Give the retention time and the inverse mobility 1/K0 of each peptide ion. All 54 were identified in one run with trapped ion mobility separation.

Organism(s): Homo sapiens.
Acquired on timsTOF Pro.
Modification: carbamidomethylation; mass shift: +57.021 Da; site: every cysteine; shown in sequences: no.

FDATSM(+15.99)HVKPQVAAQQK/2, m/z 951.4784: 26.4 min, 1/K0 1.183
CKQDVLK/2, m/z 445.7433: 1.7 min, 1/K0 0.837
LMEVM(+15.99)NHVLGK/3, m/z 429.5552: 36.8 min, 1/K0 0.765
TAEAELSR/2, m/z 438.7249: 17.5 min, 1/K0 0.823
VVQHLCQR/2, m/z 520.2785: 8.3 min, 1/K0 0.862
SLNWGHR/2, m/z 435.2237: 18.7 min, 1/K0 0.789
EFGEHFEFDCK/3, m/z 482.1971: 48.1 min, 1/K0 0.813
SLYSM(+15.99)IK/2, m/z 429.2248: 33.2 min, 1/K0 0.796
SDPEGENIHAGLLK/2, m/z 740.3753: 37.7 min, 1/K0 1.024
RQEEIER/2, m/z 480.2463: 0.4 min, 1/K0 0.814
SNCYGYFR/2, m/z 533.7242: 34.1 min, 1/K0 0.862
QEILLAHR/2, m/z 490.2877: 27.3 min, 1/K0 0.860
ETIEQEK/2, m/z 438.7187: 6.4 min, 1/K0 0.786
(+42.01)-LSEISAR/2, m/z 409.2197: 7.9 min, 1/K0 0.792
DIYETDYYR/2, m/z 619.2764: 44.9 min, 1/K0 0.945
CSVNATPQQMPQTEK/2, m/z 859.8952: 31.3 min, 1/K0 1.073
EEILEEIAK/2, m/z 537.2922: 54.6 min, 1/K0 0.880
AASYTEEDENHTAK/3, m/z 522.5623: 14.8 min, 1/K0 0.799
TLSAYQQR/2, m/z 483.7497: 19.4 min, 1/K0 0.838
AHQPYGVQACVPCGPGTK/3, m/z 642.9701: 36.9 min, 1/K0 0.847
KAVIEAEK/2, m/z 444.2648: 4.2 min, 1/K0 0.819
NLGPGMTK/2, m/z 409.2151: 22.1 min, 1/K0 0.764
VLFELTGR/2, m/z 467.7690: 56.2 min, 1/K0 0.816
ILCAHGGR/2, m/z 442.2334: 3.5 min, 1/K0 0.817
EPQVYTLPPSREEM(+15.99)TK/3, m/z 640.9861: 37.7 min, 1/K0 0.893
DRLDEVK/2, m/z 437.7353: 16.1 min, 1/K0 0.813
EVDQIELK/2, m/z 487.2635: 36.8 min, 1/K0 0.846
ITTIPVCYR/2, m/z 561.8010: 46.5 min, 1/K0 0.893
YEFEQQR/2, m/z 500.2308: 25.2 min, 1/K0 0.851
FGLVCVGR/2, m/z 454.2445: 48.5 min, 1/K0 0.830
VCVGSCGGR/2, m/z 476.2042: 14.1 min, 1/K0 0.810
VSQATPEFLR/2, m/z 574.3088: 43.8 min, 1/K0 0.893
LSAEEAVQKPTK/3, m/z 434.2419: 24.7 min, 1/K0 0.767
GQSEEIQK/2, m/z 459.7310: 3.0 min, 1/K0 0.795
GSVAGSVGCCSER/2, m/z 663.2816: 21.3 min, 1/K0 0.941
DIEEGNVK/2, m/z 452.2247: 20.8 min, 1/K0 0.791
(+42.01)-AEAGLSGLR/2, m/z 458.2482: 38.3 min, 1/K0 0.821
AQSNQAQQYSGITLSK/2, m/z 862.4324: 39.1 min, 1/K0 1.058
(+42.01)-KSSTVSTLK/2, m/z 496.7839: 33.2 min, 1/K0 0.839
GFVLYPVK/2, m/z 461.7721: 56.6 min, 1/K0 0.821
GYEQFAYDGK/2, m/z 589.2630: 38.8 min, 1/K0 0.899
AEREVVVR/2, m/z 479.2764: 14.9 min, 1/K0 0.844
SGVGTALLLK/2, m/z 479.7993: 51.0 min, 1/K0 0.844
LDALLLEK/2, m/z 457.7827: 54.5 min, 1/K0 0.817
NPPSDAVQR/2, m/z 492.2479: 15.9 min, 1/K0 0.819
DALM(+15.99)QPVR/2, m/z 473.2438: 27.0 min, 1/K0 0.816
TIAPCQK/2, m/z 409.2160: 10.5 min, 1/K0 0.772
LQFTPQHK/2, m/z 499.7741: 21.9 min, 1/K0 0.848
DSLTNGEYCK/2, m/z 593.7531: 26.7 min, 1/K0 0.903
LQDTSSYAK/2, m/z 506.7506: 18.4 min, 1/K0 0.856
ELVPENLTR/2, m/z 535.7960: 45.2 min, 1/K0 0.883
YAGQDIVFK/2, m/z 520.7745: 44.0 min, 1/K0 0.880
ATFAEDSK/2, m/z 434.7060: 13.3 min, 1/K0 0.783
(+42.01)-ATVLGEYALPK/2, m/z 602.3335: 60.2 min, 1/K0 0.946